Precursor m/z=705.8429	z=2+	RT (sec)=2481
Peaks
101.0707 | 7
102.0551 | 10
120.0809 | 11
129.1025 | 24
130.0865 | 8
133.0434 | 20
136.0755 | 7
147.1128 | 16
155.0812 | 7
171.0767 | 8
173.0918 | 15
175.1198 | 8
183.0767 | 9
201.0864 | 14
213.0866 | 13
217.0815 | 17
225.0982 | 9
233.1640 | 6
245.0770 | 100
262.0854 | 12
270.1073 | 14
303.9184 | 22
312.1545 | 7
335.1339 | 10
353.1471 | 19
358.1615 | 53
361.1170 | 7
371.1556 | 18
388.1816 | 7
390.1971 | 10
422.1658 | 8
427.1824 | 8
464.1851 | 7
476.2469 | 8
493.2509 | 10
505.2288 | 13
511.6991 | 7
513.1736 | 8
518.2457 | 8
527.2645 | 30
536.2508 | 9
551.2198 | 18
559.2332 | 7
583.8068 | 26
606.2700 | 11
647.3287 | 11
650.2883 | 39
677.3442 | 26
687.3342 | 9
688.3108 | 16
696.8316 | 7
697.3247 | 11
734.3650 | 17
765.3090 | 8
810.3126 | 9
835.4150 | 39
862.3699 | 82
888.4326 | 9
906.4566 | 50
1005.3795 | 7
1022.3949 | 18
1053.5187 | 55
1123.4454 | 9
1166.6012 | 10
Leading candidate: DEIFATSKENEK [confident]
Molecular formula: C60H95N15O24; Calculated mass: 1409.6674 Da; Explained intensity: 50%; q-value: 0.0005; Species: Mus musculus; Precursor neutral mass: 1409.671 Da
Fragment ions: 245.0770: b2, 1053.5187: y9, 358.1615: b3, 906.4566: y8, 835.4150: y7, 527.2645: y9^2+, 583.8068: y10^2+, 129.1025: y1-H2O, 734.3650: y6, 217.0815: a2, 147.1128: y1, 173.0918: AT internal, 505.2288: b4, 697.3247: p-NH3^2+, 120.0809: immonium F, 647.3287: y5, 390.1971: y3, 102.0551: immonium E, 1166.6012: y10, 888.4326: y8-H2O, 130.0865: y1-NH3, 696.8316: p-H2O^2+, 155.0812: AT-H2O internal

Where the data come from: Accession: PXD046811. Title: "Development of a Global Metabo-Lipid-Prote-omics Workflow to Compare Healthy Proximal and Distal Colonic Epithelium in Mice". Species sampled: Mus musculus. Experimental condition: genotype: wild type; health: healthy. The enzyme used for digestion was trypsin. Tandem mass spectra were obtained on Q Exactive HF-X by means of HCD fragmentation.